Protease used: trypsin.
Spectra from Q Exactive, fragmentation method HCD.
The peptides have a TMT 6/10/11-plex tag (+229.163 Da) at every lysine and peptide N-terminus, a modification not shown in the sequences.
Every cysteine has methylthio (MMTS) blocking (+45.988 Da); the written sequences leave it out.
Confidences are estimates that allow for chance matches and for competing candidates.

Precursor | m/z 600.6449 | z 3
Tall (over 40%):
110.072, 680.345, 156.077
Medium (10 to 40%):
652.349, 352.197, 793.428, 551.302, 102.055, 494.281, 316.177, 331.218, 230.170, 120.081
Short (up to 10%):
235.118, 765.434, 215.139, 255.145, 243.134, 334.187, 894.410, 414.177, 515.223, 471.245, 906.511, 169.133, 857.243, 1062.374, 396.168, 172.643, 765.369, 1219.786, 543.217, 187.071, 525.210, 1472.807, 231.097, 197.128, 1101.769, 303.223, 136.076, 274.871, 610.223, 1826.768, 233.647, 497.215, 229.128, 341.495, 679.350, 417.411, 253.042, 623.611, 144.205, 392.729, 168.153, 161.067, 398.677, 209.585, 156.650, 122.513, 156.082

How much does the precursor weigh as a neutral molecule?
Subtract 1.00728 from the m/z and multiply the result by 3: 1798.913 Da.

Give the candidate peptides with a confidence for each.
TYGEILEEFHPVH
Assignment confidence: very strong

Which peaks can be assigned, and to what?
* 156.077 = y1
* 255.145 = y2
* 352.197 = y3
* 765.369 = y6
* 894.410 = y7
* 331.218 = b1
* 494.281 = b2
* 551.302 = b3
* 680.345 = b4
* 793.428 = b5
* 906.511 = b6
* 334.187 = y3-H2O
* 471.245 = y4-H2O
* 303.223 = a1
* 652.349 = a4
* 765.434 = a5
* 169.133 = internal PV-CO
* 187.071 = internal GE
* 197.128 = internal PV
* 215.139 = internal EI-CO
* 235.118 = internal HP
* 243.134 = internal EI
* 396.168 = internal EFH-H2O
* 414.177 = internal EFH
* 543.217 = internal EEFH
* 102.055 = immonium E
* 110.072 = immonium H
* 120.081 = immonium F
* 136.076 = immonium Y
* 230.170 = intact tag

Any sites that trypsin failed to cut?
Zero.